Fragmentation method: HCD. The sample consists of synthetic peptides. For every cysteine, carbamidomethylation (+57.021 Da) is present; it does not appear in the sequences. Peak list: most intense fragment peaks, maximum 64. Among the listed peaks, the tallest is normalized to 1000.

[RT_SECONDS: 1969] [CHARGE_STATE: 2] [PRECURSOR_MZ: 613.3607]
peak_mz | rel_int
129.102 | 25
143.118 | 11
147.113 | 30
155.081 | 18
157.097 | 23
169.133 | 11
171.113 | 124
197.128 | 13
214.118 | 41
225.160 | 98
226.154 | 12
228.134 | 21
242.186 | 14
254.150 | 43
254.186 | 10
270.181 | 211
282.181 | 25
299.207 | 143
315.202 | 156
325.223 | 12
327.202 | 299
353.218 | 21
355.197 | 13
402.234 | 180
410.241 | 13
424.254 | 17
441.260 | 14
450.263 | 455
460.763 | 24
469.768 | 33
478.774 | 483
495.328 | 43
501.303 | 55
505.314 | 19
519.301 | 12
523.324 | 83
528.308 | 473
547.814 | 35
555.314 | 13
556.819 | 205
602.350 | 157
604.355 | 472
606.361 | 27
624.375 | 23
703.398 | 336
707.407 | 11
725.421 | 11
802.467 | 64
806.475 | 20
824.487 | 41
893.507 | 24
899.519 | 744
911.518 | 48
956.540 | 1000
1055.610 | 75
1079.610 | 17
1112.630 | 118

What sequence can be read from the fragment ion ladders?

The neutral mass calculated from the precursor m/z 613.3607 and charge 2+ is 1224.707 Da.

y ions, from the C-terminus, starting at water plus a proton (19.018):
y1 147.113: +128.095 = K
y3 315.202: +168.089 = perhaps A + P (order unknown)
y4 402.234: +87.032 = S
y5 501.303: +99.069 = V
y6 602.350: +101.047 = T
y7 703.398: +101.048 = T
y8 802.467: +99.069 = V
y9 899.519: +97.052 = P
y10 956.540: +57.021 = G
y11 1055.610: +99.070 = V
y12 1112.630: +57.020 = G
Remainder from the last y ion to MH+: 113.08 = L/I

Start at 1.007 (a proton) and follow the b series from the N-terminus:
b2 171.113: +170.106 = perhaps A + V, or G + L/I (order unknown)
b3 270.181: +99.068 = V
b4 327.202: +57.021 = G
b5 424.254: +97.052 = P
b6 523.324: +99.070 = V
b7 624.375: +101.051 = T
b8 725.421: +101.046 = T
b9 824.487: +99.066 = V
b10 911.518: +87.031 = S
b12 1079.610: +168.092 = perhaps A + P (order unknown)
Delta (MH+ - H2O - last b): 128.09 = K

So far the sequence reads LGVGPVTTVS<gap 168.092>K, with masses in place of the unread parts. Mass does not tell L from I, so L stands for either.

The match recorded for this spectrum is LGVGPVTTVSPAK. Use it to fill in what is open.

168.092 Da is PA, whose residues add up to 168.090.
Total: 1224.708 Da calculated, 1224.707 Da from the precursor.

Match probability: 99%
Interpreted peaks: 956.54: y10, 899.52: y9, 478.77: y10^2, 528.31: y11^2, 604.36: precursor-H2O^2, 450.26: y9^2, 703.40: y7, 327.20: b4, 270.18: b3, 556.82: y12^2, 402.23: y4, 602.35: y6, 315.20: y3, 299.21: a4, 171.11: b2, 1112.63: y12, 523.32: b6, 1055.61: y11, 802.47: y8, 501.30: y5, 911.52: b10, 254.15: internal-VGP, 495.33: a6, 214.12: internal-GVG, 824.49: b9, 547.81: y12-H2O^2, 469.77: y10-H2O^2, 147.11: y1, 606.36: b7-H2O, 129.10: y1-H2O, 893.51: b10-H2O, 624.38: b7, 157.10: internal-GV, 353.22: internal-VGPV, 806.48: b9-H2O, 505.31: b6-H2O, 155.08: internal-GP, 1079.61: b12, 424.25: b5, 441.26: y9-H2O^2, 242.19: a3, 355.20: internal-GPVT, 197.13: internal-PV, 519.30: y11-H2O^2, 143.12: a2, 725.42: b8, 169.13: internal-PV-CO, 707.41: b8-H2O